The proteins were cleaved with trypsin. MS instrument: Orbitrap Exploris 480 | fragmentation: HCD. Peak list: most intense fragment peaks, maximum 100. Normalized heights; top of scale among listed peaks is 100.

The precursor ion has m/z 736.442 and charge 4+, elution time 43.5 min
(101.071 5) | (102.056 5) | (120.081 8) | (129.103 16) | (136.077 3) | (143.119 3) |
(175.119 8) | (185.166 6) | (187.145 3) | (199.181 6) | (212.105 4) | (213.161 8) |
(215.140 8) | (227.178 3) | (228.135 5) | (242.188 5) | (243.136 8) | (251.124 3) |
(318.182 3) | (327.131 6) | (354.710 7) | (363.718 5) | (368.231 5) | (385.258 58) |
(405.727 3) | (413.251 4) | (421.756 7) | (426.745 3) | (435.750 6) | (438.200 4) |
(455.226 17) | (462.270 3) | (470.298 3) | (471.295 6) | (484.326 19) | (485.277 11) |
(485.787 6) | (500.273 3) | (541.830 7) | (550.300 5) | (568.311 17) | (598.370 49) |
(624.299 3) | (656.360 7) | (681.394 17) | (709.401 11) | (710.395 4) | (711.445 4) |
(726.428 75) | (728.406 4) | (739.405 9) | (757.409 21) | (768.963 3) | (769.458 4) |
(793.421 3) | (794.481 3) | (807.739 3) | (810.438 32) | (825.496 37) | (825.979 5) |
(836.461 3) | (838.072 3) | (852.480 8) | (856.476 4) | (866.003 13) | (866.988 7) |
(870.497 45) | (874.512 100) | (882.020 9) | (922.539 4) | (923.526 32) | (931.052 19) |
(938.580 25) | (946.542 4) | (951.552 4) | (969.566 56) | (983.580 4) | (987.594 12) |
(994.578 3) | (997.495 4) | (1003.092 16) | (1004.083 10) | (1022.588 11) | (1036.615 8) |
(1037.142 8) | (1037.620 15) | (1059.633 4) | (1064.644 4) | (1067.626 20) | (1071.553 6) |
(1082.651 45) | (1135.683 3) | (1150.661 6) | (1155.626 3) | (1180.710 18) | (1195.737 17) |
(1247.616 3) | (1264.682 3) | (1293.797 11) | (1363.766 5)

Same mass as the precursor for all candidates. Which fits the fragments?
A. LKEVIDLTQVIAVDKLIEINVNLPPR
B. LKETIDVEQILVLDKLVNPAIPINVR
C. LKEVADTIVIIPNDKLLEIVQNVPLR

The answer is C.

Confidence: almost certain, 99%
Peak identities:
y_15 2+	874.51
y_6	726.43
y_3	385.26
b_9	969.57
y_5	598.37
b_10	1082.65
b_8	870.50
y_7	825.50
y_8	938.58
b_7	757.41
y_9	1067.63
y_16 2+	931.05
y_4	484.33
y_10	1180.71
int PNDKL	568.31
int PNDK	455.23
int PNDKLL	681.39
b_11	1195.74
b_18 2+	1003.09
y_15-NH3 2+	866.00
y_17 2+	987.59
y_11	1293.80
y_6-NH3	709.40
b_7-H2O	739.41
b_16 2+	882.02
int TI	215.14
int LE	243.14
y_1	175.12
int IV	213.16
y_18 2+	1037.14
b_8-H2O	852.48
b_10 2+	541.83
b_6	656.36
int IV-CO	185.17
int PND	327.13
int II-CO	199.18
b_8 2+	435.75
y_14 2+	825.98
y_3-NH3	368.23
imm(Q)	101.07
y_6 2+	363.72
b_2	242.19
int VQ	228.14
imm(E)	102.06
y_16-NH3 2+	922.54
int PN	212.11
b_10-H2O	1064.64
y_12 2+	711.45
y_13 2+ isotope	769.46
b_19 2+	1059.63
y_7 2+	413.25
b_9-H2O	951.55
b_4	470.30
y_20-NH3 2+	1135.68
int TI-CO	187.15
b_8-H2O 2+	426.75
int II	227.18
y_13 2+	768.96
b_18-NH3 2+	994.58